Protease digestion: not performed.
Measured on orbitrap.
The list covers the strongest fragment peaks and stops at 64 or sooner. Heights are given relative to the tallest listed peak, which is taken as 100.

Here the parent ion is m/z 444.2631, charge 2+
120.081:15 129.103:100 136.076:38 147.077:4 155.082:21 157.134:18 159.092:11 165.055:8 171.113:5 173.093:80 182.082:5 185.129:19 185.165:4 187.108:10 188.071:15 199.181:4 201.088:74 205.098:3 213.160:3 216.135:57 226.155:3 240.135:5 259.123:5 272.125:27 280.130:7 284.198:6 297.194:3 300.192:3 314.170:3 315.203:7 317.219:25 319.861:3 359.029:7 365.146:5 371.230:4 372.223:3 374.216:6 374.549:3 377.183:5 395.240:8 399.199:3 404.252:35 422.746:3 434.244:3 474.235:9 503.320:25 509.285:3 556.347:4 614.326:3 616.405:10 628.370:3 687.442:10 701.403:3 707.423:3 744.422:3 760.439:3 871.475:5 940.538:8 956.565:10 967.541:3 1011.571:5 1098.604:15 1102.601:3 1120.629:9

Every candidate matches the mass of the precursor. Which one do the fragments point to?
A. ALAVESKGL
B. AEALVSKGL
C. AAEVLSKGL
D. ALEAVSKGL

AEALVSKGL, labeled B.

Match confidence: 0.99
Peak assignments:
m/z 317.219: y3
m/z 404.252: y4
m/z 503.320: y5
m/z 616.405: y6
m/z 687.442: y7
m/z 201.088: b2
m/z 272.125: b3
m/z 171.113: y2-H2O
m/z 300.192: y3-NH3
m/z 173.093: a2
m/z 284.198: int ALV
m/z 297.194: int VSK-H2O
m/z 314.170: int EAL
m/z 315.203: int VSK
m/z 371.230: int ALVS
m/z 372.223: int VSKG